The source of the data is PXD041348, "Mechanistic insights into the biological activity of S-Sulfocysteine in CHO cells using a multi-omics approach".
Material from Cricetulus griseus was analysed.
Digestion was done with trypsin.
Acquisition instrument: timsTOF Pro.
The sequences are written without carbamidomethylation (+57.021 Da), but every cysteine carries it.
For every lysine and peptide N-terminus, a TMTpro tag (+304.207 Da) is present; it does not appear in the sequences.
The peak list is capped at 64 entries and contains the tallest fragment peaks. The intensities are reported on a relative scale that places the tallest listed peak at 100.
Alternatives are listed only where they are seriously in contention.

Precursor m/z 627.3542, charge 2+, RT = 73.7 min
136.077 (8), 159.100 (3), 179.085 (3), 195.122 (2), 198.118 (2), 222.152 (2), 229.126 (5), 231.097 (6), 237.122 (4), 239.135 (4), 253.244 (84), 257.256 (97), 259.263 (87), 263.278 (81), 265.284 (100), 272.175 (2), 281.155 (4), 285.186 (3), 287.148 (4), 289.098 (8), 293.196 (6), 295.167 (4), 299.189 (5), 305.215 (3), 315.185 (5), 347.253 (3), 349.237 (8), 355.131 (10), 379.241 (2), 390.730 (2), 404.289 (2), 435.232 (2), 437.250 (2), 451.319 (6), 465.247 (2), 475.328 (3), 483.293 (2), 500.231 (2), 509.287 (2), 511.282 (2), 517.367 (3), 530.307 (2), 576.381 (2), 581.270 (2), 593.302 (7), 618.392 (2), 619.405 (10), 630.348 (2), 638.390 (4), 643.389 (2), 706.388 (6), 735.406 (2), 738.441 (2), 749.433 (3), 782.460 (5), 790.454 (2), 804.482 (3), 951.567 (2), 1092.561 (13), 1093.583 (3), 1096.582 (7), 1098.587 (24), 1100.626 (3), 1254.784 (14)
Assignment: CQIIYPR (confidence 90%)
Elemental formula: C50[13C]7H93N13[15N]2O14S; Matched intensity: 5%; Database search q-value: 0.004; Neutral mass: 1252.694 Da; Residues the ladder does not order: P6-R7
Peak identities: 272.18 is y2 | 435.23 is y3 | 465.25 is b1 | 593.30 is b2 | 706.39 is b3 | 530.31 is y4-H2O | 437.25 is a1 | 136.08 is imm(Y) | 305.22 is cleaved tag